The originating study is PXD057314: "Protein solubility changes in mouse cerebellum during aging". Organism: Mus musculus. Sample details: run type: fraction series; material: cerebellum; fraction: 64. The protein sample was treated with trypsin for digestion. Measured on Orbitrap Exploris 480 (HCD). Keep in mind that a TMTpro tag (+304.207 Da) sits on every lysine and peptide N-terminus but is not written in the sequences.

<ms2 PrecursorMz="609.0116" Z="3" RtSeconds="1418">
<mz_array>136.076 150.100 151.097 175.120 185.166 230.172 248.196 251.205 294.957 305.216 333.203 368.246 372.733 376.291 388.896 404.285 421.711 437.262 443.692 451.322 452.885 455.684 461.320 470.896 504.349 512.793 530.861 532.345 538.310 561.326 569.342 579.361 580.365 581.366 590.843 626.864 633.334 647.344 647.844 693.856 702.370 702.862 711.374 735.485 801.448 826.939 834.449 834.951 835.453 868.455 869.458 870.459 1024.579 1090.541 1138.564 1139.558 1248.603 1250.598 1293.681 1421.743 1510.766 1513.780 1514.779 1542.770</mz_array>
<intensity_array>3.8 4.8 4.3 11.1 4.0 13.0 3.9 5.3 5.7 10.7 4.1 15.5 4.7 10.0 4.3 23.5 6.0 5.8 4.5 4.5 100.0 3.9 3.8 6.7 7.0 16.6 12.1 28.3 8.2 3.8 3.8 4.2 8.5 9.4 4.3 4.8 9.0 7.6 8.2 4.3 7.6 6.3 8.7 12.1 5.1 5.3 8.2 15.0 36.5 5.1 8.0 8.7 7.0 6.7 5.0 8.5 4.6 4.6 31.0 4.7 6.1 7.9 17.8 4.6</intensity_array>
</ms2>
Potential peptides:
  VQPGDSSDGKAR - 90%
Modifications: only the fixed ones | Calculated monoisotopic mass: 1823.9987 Da | Mass error: +7.8 ppm | Share of listed intensity explained: 36% | Protein: Biorientation of chromosomes in cell division protein 1-like 1 (Bod1l, E9Q6J5) | Residues: 451-462 | Precursor neutral mass: 1824.013 Da
Explained peaks:
- 175.120: y1 +R
- 735.485: y4 +GKA
- 368.246: y4²⁺
- 1024.579: y7 +SSD
- 512.793: y7²⁺
- 1293.681: y10 +PGD
- 647.344: y10²⁺
- 1421.743: y11 +Q
- 711.374: y11²⁺
- 404.285: b1 +V
- 532.345: b2 +Q
- 801.448: b5 +PGD
- 1090.541: b8 +SSD
- 702.370: y11-H2O²⁺
- 702.862: y11-NH3²⁺
- 376.291: a1
- 504.349: a2
- 305.216: cleaved tag
- 647.844: y10²⁺ iso1